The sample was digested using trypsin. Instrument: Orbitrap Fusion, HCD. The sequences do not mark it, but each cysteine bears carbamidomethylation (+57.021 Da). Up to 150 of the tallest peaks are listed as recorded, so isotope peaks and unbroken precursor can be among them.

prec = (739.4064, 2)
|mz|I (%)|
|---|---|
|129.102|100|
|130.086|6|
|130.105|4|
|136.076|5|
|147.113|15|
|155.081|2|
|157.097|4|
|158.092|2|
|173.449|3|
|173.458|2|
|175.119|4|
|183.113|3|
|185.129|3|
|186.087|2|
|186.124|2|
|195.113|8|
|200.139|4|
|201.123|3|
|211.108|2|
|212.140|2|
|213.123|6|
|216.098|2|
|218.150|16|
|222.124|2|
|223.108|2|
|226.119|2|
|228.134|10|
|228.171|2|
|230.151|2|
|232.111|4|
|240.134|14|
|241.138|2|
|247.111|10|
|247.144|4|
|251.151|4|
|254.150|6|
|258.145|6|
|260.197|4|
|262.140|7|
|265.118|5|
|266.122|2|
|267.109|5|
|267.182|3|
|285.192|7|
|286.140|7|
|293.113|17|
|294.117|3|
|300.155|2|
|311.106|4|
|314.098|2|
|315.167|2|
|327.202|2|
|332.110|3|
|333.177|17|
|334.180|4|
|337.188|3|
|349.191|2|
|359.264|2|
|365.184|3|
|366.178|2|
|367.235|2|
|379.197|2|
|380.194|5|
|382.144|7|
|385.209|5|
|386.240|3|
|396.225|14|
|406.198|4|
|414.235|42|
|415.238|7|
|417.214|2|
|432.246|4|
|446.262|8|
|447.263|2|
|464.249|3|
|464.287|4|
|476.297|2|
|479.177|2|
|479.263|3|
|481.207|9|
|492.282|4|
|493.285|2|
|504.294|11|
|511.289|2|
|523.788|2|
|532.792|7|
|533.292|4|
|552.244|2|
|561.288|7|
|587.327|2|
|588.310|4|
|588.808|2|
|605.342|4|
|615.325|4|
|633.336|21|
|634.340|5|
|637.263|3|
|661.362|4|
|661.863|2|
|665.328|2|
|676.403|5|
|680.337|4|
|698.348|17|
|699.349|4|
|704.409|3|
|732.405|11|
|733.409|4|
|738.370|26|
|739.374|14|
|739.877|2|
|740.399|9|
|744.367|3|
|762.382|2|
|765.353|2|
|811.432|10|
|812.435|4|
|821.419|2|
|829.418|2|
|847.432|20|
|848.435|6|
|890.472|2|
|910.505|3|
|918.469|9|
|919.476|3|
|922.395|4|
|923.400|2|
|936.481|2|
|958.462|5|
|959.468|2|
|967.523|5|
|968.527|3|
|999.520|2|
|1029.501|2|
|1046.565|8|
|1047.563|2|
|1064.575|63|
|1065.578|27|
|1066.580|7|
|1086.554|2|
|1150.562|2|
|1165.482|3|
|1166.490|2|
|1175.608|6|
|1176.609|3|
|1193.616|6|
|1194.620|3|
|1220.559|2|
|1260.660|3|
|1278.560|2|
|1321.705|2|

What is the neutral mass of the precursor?
By the relation M = (m/z − 1.00728) × 2, M is 1476.798 Da.

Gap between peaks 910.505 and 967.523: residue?
Here the gap is 57.018, a match for glycine (G) with its residue mass of 57.021.

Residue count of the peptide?
A total of 14 residues.

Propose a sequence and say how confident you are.
#1 GVKEPGVLHEVDAK, 0.99

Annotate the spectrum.
y1+ (147.113) | y2+ (218.150) | y3+ (333.177) | y4+ (432.246) | y5+ (561.288) | y6+ (698.348) | y7+ (811.432) | y8+ (910.505) | y9+ (967.523) | y10+ (1064.575) | y10++ (532.792) | y11+ (1193.616) | y12+ (1321.705) | y12++ (661.362) | b2+ (157.097) | b3+ (285.192) | b4+ (414.235) | b5+ (511.289) | b10+ (1046.565) | b10++ (523.788) | b12+ (1260.660) | y1-NH3+ (130.086) | y2-H2O+ (200.139) | y2-NH3+ (201.123) | y3-H2O+ (315.167) | y6-H2O+ (680.337) | y11-H2O+ (1175.608) | y11-H2O++ (588.310) | b3-H2O+ (267.182) | b4-H2O+ (396.225) | a2+ (129.102) | a4+ (386.240) | int(PG) (155.081) | int(VK) (228.171) | int(KE-CO) (230.151) | int(KE-H2O) (240.134) | int(LH) (251.151) | int(PGV) (254.150) | int(KE) (258.145) | int(HE) (267.109) | int(VDA) (286.140) | int(HEV) (366.178) | int(PGVL) (367.235) | int(LHE) (380.194) | int(VLHE) (479.263) | int(HEVD) (481.207) | int(PGVLH) (504.294) | int(PGVLHE) (633.336) | a2+ iso1 (130.105) | int(KE-H2O) iso1 (241.138) | y3+ iso1 (334.180) | b4+ iso1 (415.238) | y10++ iso1 (533.292) | y11-H2O++ iso1 (588.808) | int(PGVLHE) iso1 (634.340) | y12++ iso1 (661.863) | y6+ iso1 (699.349) | y7+ iso1 (812.435) | y9+ iso1 (968.527) | b10+ iso1 (1047.563) | y10+ iso1 (1065.578) | y10+ iso2 (1066.580) | y11-H2O+ iso1 (1176.609) | y11+ iso1 (1194.620)

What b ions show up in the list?
b2, b3, b4, b5, b10 and b12.